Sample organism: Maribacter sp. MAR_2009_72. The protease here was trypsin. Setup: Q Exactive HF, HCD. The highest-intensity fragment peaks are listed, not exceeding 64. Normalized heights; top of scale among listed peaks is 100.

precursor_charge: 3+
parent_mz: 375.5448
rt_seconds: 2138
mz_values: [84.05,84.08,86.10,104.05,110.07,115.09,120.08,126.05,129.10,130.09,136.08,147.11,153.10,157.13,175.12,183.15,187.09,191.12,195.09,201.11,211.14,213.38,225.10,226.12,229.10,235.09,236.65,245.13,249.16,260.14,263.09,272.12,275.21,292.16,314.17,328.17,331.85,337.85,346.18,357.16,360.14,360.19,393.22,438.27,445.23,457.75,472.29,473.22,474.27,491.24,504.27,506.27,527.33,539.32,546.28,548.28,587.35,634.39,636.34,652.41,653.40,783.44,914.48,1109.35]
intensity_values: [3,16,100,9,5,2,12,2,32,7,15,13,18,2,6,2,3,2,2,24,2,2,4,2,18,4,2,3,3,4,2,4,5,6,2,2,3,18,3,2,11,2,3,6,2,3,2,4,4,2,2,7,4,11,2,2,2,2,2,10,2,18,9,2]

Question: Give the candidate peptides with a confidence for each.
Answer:
* IPMMITYKK (99%)

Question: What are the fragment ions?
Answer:
147.11 y1
275.21 y2
438.27 y3
539.32 y4
783.44 y6
914.48 y7
457.75 y7 2+
506.27 y8 2+
337.85 y8 3+
211.14 b2
473.22 b4
129.10 y1-H2O
130.09 y1-NH3
634.39 y5-H2O
183.15 a2
445.23 a4
201.11 internal PM-CO
229.10 internal PM
235.09 internal MM-CO
245.13 internal MI
263.09 internal MM
292.16 internal YK
346.18 internal MIT
360.14 internal PMM
84.08 immonium K-NH3
86.10 immonium L/I
104.05 immonium M
136.08 immonium Y